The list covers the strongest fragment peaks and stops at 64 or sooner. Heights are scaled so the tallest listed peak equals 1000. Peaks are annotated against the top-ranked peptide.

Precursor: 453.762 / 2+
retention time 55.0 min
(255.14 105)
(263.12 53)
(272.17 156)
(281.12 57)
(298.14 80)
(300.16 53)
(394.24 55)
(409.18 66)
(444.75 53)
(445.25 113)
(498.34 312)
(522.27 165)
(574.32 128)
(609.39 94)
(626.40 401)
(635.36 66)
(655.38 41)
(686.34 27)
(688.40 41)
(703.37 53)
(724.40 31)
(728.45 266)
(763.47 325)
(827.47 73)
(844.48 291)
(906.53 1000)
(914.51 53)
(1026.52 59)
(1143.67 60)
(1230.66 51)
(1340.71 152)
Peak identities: 272.17 is y2, 498.34 is y4, 626.40 is y5, 763.47 is y6, 281.12 is b2, 409.18 is b3, 522.27 is b4, 635.36 is b5, 255.14 is y2-NH3, 609.39 is y5-NH3, 263.12 is b2-H2O, 444.75 is prec-H2O++, 445.25 is prec-NH3++, 906.53 is prec
Call: (+42.01)-THQLLPR, probability 99%
Modified residues: acetylation on the N-terminus; Elemental formula: C40H67N13O11; Calculated monoisotopic mass: 905.5083 Da; Share of listed intensity explained: 66%; Cleavages seen: 5 of 6; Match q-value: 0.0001; Residues whose order the peaks leave open: P6-R7

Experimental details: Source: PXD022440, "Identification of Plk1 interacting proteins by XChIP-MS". Organism(s): Xenopus laevis. Experimental condition: material: chromatin immunoprecipitate from sperm nuclei replicated in egg extract; extract: formaldehyde cross-linked chromatin immunoprecipitation, in-gel tryptic digest. Digest: trypsin. Note that the instrument was TripleTOF 4600.